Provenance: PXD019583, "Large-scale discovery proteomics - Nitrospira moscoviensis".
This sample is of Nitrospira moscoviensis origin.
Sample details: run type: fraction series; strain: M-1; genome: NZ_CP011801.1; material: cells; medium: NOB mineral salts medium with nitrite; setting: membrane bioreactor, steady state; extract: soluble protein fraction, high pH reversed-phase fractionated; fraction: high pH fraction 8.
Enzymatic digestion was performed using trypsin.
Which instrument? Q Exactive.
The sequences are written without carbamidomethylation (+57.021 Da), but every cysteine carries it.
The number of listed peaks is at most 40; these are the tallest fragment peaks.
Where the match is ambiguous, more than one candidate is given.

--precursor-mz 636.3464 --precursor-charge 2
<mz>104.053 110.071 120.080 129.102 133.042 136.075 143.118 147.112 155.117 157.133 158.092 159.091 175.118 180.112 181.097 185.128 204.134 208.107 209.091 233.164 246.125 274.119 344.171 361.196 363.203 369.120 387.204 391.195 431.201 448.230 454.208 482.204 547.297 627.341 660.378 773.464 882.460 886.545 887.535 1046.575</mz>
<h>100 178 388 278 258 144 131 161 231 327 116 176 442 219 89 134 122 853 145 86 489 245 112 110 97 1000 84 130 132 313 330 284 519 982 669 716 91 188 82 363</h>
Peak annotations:
- 175.118: y1
- 361.196: y2
- 448.230: y3
- 547.297: y4
- 660.378: y5
- 773.464: y6
- 886.545: y7
- 1046.575: y8
- 158.092: y1-NH3
- 344.171: y2-NH3
- 431.201: y3-NH3
- 208.107: b2-H2O
- 209.091: b2-NH3
- 369.120: b3-NH3
- 482.204: b4-NH3
- 627.341: parent-H2O²⁺
- 246.125: int. CI-CO
- 274.119: int. CI
- 387.204: int. CIL
- 133.042: C(cam) immonium
- 159.091: W immonium
ID: QPCILIVSWR
How sure: almost certain
Modified residues: only the fixed ones; Chemical formula: C58H94N16O14S; Theoretical neutral mass: 1270.6856 Da; Error: -5.8 ppm; Bond coverage: 8 of 9; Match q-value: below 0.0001; From protein: Sulfopyruvate decarboxylase, alpha subunit (comD, A0A0K2G8W0); Protein's organism: Nitrospira moscoviensis; Neutral mass: 1270.678 Da